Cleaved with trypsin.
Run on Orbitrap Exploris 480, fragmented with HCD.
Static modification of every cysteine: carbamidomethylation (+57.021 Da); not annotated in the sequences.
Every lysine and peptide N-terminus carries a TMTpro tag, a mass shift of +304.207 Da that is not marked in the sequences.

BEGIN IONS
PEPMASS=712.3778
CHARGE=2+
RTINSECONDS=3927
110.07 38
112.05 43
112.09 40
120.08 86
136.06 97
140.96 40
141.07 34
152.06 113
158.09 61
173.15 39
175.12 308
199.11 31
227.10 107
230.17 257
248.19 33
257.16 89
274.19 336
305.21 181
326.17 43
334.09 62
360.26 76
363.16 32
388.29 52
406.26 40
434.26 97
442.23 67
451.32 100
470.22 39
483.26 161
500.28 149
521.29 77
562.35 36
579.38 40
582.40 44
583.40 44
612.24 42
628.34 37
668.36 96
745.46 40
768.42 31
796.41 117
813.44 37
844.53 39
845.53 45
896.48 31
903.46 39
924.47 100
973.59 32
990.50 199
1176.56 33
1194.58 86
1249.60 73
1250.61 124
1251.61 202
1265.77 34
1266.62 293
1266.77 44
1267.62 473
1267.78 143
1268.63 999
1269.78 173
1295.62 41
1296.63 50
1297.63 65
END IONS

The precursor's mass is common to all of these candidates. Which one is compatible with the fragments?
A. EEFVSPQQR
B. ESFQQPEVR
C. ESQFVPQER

B; ESFQQPEVR.

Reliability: 99%
Matched peaks: [(274.19, "y2"), (175.12, "y1"), (990.50, "y8"), (305.21, "tag ion"), (483.26, "y4-NH3"), (500.28, "y4"), (796.41, "b4"), (924.47, "b5"), (434.26, "b1"), (668.36, "b3"), (257.16, "y2-NH3"), (120.08, "imm. F"), (521.29, "b2"), (158.09, "y1-NH3"), (326.17, "PEV internal"), (112.09, "imm. R-NH3"), (406.26, "a1"), (903.46, "y7"), (628.34, "y5"), (363.16, "SFQ internal"), (768.42, "a4"), (896.48, "a5")]